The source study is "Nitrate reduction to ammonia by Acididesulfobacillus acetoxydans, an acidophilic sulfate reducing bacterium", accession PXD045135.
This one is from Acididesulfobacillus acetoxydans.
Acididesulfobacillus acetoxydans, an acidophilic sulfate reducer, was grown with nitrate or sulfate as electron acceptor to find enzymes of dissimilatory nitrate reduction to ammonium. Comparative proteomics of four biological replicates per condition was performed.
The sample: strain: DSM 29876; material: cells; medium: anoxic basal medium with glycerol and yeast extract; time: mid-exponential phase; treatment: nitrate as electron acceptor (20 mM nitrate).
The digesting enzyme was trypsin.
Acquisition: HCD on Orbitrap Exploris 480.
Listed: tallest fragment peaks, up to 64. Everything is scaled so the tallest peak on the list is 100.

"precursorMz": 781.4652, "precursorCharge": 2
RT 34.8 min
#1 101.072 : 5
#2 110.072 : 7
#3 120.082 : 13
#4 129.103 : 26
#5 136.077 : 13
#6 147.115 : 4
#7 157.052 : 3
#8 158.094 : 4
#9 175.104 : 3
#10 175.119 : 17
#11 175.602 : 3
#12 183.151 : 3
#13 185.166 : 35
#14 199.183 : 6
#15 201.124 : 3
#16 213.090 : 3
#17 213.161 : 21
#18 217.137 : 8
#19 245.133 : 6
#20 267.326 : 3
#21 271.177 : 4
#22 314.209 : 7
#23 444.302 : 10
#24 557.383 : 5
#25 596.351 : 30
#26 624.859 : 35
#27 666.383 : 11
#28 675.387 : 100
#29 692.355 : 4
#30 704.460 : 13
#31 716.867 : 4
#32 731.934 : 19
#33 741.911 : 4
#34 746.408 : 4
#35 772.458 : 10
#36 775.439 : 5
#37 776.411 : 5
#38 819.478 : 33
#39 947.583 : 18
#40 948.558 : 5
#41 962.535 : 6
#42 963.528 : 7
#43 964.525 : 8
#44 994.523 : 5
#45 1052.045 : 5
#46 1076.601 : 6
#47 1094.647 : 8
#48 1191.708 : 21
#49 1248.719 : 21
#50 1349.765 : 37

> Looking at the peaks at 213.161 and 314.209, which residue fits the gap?
Observed difference: 101.048. Matching residue: threonine (T). Residue mass: 101.048.

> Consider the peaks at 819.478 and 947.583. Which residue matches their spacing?
The gap equals 128.105 and corresponds to lysine (K), which has a residue mass of 128.095.

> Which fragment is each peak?
y1 +R (175.119); y4 +GVI (444.302); y5 +I (557.383); y6 +F (704.460); y7 +D (819.478); y8 +K (947.583); y9 +F (1094.647); y10 +P (1191.708); y10^2+ (596.351); y11 +G (1248.719); y11^2+ (624.859); y12 +T (1349.765); y12^2+ (675.387); y13^2+ +I (731.934); b2 +VI (213.161); b3 +T (314.209); y1-17 (158.094); y2-17 (271.177); y12-18^2+ (666.383); a2 (185.166); p-18^2+ (772.458); F immonium (120.082)

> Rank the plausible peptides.
VITGPFKDFIGVIR, confident

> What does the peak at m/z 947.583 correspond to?
m/z 947.583: y8, the last 8 residues (KDFIGVIR), charge 1+.